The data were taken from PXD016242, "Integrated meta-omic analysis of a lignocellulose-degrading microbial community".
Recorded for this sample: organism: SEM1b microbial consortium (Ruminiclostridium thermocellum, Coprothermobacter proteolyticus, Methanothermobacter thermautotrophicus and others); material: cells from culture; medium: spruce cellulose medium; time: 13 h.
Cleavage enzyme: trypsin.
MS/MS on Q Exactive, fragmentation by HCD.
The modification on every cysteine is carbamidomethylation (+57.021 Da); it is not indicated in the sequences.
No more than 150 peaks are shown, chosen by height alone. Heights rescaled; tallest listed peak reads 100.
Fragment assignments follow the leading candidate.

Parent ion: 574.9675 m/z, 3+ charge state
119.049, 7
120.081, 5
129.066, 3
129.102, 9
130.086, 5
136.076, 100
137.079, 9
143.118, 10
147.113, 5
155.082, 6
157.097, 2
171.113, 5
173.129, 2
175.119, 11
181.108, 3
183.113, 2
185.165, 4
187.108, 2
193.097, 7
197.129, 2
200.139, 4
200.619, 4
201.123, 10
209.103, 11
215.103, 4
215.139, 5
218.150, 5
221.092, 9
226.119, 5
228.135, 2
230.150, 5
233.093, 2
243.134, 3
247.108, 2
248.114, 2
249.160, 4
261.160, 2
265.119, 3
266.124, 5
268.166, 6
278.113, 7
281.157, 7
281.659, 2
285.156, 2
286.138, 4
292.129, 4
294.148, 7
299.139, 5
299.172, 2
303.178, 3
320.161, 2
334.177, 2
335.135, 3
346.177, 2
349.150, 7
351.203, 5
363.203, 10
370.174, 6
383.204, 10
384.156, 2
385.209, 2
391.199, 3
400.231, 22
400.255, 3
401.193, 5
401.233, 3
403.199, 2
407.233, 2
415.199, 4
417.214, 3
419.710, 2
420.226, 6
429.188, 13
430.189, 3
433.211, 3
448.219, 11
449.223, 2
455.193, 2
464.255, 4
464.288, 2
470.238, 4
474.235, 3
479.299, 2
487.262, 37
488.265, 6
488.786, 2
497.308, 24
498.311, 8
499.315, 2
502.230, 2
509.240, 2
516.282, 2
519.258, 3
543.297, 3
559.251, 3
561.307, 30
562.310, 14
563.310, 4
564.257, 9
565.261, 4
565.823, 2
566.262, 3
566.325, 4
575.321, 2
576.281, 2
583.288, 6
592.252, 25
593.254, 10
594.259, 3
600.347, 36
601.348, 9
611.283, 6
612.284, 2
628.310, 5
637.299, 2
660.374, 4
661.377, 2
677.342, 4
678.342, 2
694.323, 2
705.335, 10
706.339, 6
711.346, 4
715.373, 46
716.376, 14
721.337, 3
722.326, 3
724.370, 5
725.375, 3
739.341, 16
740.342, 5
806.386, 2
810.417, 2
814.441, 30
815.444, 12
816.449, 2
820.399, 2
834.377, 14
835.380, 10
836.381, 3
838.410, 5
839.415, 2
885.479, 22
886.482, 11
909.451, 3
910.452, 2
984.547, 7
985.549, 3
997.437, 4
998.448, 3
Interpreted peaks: 175.119 [y1]; 303.178 [y2]; 400.231 [y3]; 200.619 [y3 2+]; 487.262 [y4]; 600.347 [y5]; 715.373 [y6]; 814.441 [y7]; 885.479 [y8]; 984.547 [y9]; 221.092 [b2]; 278.113 [b3]; 391.199 [b4]; 448.219 [b5]; 611.283 [b6]; 739.341 [b7]; 838.410 [b8]; 909.451 [b9]; 383.204 [y3-NH3]; 470.238 [y4-NH3]; 721.337 [b7-H2O]; 820.399 [b8-H2O]; 193.097 [a2]; 363.203 [a4]; 420.226 [a5]; 583.288 [a6]; 711.346 [a7]; 810.417 [a8]; 143.118 [int(GI-CO)]; 171.113 [int(GI)]; 173.129 [int(IS-CO)]; 183.113 [int(IS-H2O)]; 187.108 [int(VD-CO)]; 200.139 [int(QV-CO)]; 201.123 [int(IS)]; 215.103 [int(VD)]; 226.119 [int(PQ)]; 228.135 [int(QV)]; 285.156 [int(GGIG)]; 286.138 [int(AVD)]; 292.129 [int(YQ)]; 299.172 [int(QVA)]; 334.177 [int(IGY)]; 349.150 [int(GYQ)]; 385.209 [int(VAVD)]; 136.076 [immonium Y]; 137.079 [immonium Y 13C]; 401.233 [y3 13C]; 449.223 [b5 13C]; 488.265 [y4 13C]; 601.348 [y5 13C]; 612.284 [b6 13C]; 716.376 [y6 13C]; 740.342 [b7 13C]; 815.444 [y7 13C]; 816.449 [y7 13C2]; 839.415 [b8 13C]; 886.482 [y8 13C]; 910.452 [b9 13C]; 985.549 [y9 13C]
Top hit: YGGIGYQVAVDISPQR
Confidence in the match: 0.99
Mods: none
Theoretical neutral mass: 1721.8737 Da
Error: +4.1 ppm
Share of listed intensity explained: 57%
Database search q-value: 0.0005
From protein: Small ribosomal subunit protein uS7 (rps7, O27130)
Residues: 112-127
Protein's organism: Methanothermobacter thermautotrophicus
Neutral mass: 1721.881 Da